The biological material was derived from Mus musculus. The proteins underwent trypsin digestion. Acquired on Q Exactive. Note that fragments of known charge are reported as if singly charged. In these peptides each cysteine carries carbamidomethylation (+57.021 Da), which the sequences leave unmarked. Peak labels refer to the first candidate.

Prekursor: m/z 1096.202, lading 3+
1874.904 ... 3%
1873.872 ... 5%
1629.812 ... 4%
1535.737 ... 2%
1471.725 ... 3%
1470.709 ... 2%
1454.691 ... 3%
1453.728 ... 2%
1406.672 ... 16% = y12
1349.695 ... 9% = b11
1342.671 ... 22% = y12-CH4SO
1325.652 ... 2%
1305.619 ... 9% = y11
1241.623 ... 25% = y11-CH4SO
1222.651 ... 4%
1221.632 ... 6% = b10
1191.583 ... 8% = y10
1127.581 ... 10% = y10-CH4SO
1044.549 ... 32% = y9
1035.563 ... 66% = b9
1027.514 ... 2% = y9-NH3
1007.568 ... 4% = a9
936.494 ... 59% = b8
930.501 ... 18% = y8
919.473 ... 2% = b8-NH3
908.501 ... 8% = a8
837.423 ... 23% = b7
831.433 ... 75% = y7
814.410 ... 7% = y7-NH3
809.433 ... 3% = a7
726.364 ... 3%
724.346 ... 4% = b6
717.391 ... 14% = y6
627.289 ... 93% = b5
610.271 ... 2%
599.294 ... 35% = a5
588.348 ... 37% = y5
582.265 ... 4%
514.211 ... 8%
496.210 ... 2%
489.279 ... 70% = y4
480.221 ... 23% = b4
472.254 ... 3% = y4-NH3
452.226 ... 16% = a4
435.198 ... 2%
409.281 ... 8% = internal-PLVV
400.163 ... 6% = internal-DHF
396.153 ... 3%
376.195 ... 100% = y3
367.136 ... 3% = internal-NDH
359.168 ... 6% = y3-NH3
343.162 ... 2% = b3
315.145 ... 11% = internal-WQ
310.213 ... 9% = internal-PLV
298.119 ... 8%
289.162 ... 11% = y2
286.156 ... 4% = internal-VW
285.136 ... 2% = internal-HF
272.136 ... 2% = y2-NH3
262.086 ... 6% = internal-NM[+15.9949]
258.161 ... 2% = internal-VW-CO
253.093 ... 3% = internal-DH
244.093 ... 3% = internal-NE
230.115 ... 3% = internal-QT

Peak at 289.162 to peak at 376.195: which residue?
The observed gap, 87.033, agrees with the residue mass of serine (S), 87.032.

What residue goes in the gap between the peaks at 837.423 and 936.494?
A gap of 99.071 fits valine (V), residue mass 99.068.

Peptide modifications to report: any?
Yes, the peptide has oxidation on M20.

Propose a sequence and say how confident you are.
LNDHFPLVVWQTGSGTQTNM[+15.9949]NVNEVISNR
Confidence: high, 99%

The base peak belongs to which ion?
m/z 376.195 = y3; the last 3 residues (SNR), charge 1+.